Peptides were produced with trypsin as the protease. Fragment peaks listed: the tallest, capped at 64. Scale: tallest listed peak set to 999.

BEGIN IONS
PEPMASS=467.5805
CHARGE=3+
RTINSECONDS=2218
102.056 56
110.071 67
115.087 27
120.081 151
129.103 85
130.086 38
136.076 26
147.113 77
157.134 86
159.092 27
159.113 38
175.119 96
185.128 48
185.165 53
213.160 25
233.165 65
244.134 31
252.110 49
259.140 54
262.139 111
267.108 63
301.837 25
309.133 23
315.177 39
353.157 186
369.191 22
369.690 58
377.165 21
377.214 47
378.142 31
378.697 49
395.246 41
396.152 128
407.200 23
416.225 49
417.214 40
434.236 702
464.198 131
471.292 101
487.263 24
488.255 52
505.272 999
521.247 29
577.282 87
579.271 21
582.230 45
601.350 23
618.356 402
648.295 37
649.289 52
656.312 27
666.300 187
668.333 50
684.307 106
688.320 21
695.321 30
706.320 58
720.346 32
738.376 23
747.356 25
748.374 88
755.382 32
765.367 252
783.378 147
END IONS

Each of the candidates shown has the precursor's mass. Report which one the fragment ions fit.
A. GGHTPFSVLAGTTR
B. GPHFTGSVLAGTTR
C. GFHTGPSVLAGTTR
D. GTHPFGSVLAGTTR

A, sequence GGHTPFSVLAGTTR. Tally of matched b and y ions: 9 for A, 7 for B, 7 for C and 7 for D.

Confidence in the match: near certain
What each peak is: 505.272 -> y5; 434.236 -> y4; 618.356 -> y6; 765.367 -> b8-H2O; 666.300 -> b7-H2O; 353.157 -> b4; 120.081 -> immonium F; 783.378 -> b8; 684.307 -> b7; 175.119 -> y1; 157.134 -> internal LA-CO; 110.071 -> immonium H; 259.140 -> y2-NH3; 185.165 -> internal VL-CO; 252.110 -> b3; 416.225 -> y4-H2O; 185.128 -> internal LA; 377.214 -> y3; 755.382 -> a8; 244.134 -> y5-H2O²⁺; 656.312 -> a7; 213.160 -> internal VL; 487.263 -> y5-H2O; 579.271 -> b6-H2O